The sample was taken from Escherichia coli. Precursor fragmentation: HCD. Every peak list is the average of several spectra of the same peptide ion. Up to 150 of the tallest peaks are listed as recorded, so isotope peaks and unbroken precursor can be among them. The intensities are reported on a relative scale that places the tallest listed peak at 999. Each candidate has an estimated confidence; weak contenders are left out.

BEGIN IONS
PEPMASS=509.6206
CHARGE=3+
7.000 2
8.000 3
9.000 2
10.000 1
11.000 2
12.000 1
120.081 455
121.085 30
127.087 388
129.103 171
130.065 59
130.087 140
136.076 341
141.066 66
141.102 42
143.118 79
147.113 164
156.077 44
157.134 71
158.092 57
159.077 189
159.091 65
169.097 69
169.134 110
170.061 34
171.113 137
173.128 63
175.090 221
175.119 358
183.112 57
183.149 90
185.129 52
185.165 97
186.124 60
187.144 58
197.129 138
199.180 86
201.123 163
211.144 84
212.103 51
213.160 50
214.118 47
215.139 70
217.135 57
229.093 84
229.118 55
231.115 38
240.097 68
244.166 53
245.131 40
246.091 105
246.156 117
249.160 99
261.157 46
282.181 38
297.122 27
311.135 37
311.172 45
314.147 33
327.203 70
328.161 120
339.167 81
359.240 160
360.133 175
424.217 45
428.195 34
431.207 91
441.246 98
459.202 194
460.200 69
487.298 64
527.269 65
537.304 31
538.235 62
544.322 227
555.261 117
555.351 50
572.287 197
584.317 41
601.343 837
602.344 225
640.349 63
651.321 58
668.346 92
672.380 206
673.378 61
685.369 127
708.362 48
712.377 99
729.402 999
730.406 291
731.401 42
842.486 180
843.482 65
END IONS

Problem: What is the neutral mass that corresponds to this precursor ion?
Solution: Applying (m/z − 1.00728) × 3 yields 1525.840 Da.

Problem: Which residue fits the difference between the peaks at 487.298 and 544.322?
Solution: Gap of 57.024 observed, consistent with residue mass 57.021 for glycine (G).

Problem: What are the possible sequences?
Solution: MNNVLILGAGGQIAR
Confidence: high, 99%
Next best: nothing close

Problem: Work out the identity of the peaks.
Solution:
143.118: internal-LG-28
157.134: internal-IA-28
158.092: y_1-17
171.113: internal-LG
175.119: y_1
185.129: internal-IA
185.165: internal-VL-28
186.124: internal-NV-28
213.160: internal-VL
214.118: internal-NV
229.093: internal-NN
246.091: b_2
246.156: y_2
314.147: internal-AGGQ
327.203: internal-NVL
328.161: internal-NNV
359.240: y_3
360.133: b_3
431.207: a_4
441.246: internal-NNVL
459.202: b_4
460.200: b_4 13C
487.298: y_4
544.322: y_5
555.261: b_5-17
572.287: b_5
584.317: y_6-17
601.343: y_6
602.344: y_6 13C
668.346: b_6-17
672.380: y_7
673.378: y_7 13C
685.369: b_6
712.377: y_8-17
729.402: y_8
730.406: y_8 13C
731.401: y_8 13C2
842.486: y_9
843.482: y_9 13C

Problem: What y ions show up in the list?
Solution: y1, y2, y3, y4, y5, y6, y7, y8 and y9.